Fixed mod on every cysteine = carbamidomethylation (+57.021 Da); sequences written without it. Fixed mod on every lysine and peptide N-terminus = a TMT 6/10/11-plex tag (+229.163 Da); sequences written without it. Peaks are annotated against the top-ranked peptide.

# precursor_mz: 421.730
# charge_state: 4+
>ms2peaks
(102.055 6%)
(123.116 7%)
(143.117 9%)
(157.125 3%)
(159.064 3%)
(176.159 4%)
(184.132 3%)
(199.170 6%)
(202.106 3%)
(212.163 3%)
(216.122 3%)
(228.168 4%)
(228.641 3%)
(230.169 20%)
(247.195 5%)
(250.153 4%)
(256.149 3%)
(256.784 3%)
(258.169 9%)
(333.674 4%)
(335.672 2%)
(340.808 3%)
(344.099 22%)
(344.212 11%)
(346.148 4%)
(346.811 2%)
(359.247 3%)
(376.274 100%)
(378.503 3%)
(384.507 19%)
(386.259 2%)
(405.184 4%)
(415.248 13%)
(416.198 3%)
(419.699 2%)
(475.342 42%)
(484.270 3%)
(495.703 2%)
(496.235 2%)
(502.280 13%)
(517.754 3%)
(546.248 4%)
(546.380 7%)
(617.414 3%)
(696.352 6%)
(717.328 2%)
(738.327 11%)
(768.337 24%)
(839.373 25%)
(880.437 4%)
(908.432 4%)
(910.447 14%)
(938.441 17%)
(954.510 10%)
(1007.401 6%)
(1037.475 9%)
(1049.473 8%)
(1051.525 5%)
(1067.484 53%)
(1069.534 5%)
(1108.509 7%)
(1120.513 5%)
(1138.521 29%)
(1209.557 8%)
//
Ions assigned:
* 376.274 = y1+ +K
* 475.342 = y2+ +V
* 546.380 = y3+ +A
* 617.414 = y4+ +A
* 1069.534 = y8+
* 344.212 = b1+ +N
* 415.248 = b2+ +A
* 502.280 = b3+ +S
* 768.337 = b5+ +LD[+37.9469]
* 839.373 = b6+ +A
* 938.441 = b7+ +V
* 1067.484 = b8+ +E
* 1138.521 = b9+ +A
* 1209.557 = b10+ +A
* 359.247 = y1-NH3+
* 1051.525 = y8-H2O+
* 484.270 = b3-H2O+
* 1049.473 = b8-H2O+
* 1120.513 = b9-H2O+
* 910.447 = a7+
* 102.055 = imm(E)
* 230.169 = intact tag
Top candidate: NASLDAVEAAVK with a calcium ion in place of two protons (+37.947 Da) (unlocalised)
Assignment confidence: 90%
Protein match: Uncharacterized protein (NEMVEDRAFT_v1g160405, A7RM62); Position in protein: 53-64

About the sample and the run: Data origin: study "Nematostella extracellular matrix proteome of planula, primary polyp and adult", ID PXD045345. Sampled organism(s): Nematostella vectensis. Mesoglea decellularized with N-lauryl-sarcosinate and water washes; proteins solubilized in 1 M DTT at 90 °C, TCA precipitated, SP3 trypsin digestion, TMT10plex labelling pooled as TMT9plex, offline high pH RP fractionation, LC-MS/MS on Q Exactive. Recorded for this sample: material: decellularized mesoglea (extracellular matrix). The sample was digested using trypsin. The mass spectrometer was Q Exactive.